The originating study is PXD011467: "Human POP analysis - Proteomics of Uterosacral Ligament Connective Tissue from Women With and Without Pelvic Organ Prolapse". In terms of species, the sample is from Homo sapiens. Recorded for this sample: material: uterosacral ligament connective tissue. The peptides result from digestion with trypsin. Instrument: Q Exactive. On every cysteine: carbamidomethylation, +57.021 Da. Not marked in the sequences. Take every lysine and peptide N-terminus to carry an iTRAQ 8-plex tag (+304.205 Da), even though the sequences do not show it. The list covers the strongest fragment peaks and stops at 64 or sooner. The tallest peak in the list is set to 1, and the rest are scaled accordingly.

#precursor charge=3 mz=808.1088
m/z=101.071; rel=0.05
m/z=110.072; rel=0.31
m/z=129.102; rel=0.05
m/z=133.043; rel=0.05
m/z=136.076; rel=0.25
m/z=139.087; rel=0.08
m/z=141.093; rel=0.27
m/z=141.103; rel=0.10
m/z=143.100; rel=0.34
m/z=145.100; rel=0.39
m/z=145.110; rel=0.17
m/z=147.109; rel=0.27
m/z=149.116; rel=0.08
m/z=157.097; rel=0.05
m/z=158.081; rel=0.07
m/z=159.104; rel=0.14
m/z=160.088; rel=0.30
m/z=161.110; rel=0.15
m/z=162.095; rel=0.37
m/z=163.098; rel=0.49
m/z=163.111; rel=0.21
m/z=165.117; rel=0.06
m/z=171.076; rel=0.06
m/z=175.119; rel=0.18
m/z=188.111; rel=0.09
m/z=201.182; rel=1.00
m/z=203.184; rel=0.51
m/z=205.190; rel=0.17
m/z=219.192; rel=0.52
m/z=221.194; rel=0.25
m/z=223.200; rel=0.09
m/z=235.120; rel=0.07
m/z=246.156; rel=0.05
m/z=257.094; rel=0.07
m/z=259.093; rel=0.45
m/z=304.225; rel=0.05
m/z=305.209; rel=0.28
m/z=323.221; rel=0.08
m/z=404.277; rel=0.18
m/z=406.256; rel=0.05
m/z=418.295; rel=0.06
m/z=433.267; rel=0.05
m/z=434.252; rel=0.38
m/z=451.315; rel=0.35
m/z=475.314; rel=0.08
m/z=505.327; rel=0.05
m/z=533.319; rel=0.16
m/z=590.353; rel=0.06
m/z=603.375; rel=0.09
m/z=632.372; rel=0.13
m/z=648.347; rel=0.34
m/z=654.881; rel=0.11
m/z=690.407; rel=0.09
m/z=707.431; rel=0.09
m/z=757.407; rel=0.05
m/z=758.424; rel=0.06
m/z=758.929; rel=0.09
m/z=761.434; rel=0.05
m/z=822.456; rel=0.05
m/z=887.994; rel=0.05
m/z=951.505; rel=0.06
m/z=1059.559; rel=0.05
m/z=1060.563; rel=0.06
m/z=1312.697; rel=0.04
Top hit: EVDLKDYEDQQK, near certain
PTMs: only the fixed ones
Chemical formula: C85[13C]21H172N25[15N]3O35
Share of listed intensity explained: 22%
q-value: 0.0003
Protein: Fibrinogen alpha chain (FGA, P02671)
Species: Homo sapiens
Peak labels:
m/z=101.071; rel=0.05; label=imm(Q)
m/z=110.072; rel=0.31; label=none
m/z=129.102; rel=0.05; label=none
m/z=133.043; rel=0.05; label=none
m/z=136.076; rel=0.25; label=imm(Y)
m/z=139.087; rel=0.08; label=none
m/z=141.093; rel=0.27; label=none
m/z=141.103; rel=0.10; label=none
m/z=143.100; rel=0.34; label=none
m/z=145.100; rel=0.39; label=none
m/z=145.110; rel=0.17; label=none
m/z=147.109; rel=0.27; label=none
m/z=149.116; rel=0.08; label=none
m/z=157.097; rel=0.05; label=none
m/z=158.081; rel=0.07; label=none
m/z=159.104; rel=0.14; label=none
m/z=160.088; rel=0.30; label=none
m/z=161.110; rel=0.15; label=none
m/z=162.095; rel=0.37; label=none
m/z=163.098; rel=0.49; label=none
m/z=163.111; rel=0.21; label=none
m/z=165.117; rel=0.06; label=none
m/z=171.076; rel=0.06; label=none
m/z=175.119; rel=0.18; label=none
m/z=188.111; rel=0.09; label=none
m/z=201.182; rel=1.00; label=none
m/z=203.184; rel=0.51; label=none
m/z=205.190; rel=0.17; label=none
m/z=219.192; rel=0.52; label=none
m/z=221.194; rel=0.25; label=none
m/z=223.200; rel=0.09; label=none
m/z=235.120; rel=0.07; label=none
m/z=246.156; rel=0.05; label=none
m/z=257.094; rel=0.07; label=none
m/z=259.093; rel=0.45; label=none
m/z=304.225; rel=0.05; label=none
m/z=305.209; rel=0.28; label=tag ion
m/z=323.221; rel=0.08; label=none
m/z=404.277; rel=0.18; label=none
m/z=406.256; rel=0.05; label=a1
m/z=418.295; rel=0.06; label=none
m/z=433.267; rel=0.05; label=none
m/z=434.252; rel=0.38; label=b1
m/z=451.315; rel=0.35; label=y1
m/z=475.314; rel=0.08; label=none
m/z=505.327; rel=0.05; label=a2
m/z=533.319; rel=0.16; label=b2
m/z=590.353; rel=0.06; label=none
m/z=603.375; rel=0.09; label=none
m/z=632.372; rel=0.13; label=none
m/z=648.347; rel=0.34; label=b3
m/z=654.881; rel=0.11; label=b6^2
m/z=690.407; rel=0.09; label=y3-NH3
m/z=707.431; rel=0.09; label=y3
m/z=757.407; rel=0.05; label=none
m/z=758.424; rel=0.06; label=none
m/z=758.929; rel=0.09; label=none
m/z=761.434; rel=0.05; label=b4
m/z=822.456; rel=0.05; label=y4
m/z=887.994; rel=0.05; label=y9^2
m/z=951.505; rel=0.06; label=y5
m/z=1059.559; rel=0.05; label=none
m/z=1060.563; rel=0.06; label=none
m/z=1312.697; rel=0.04; label=none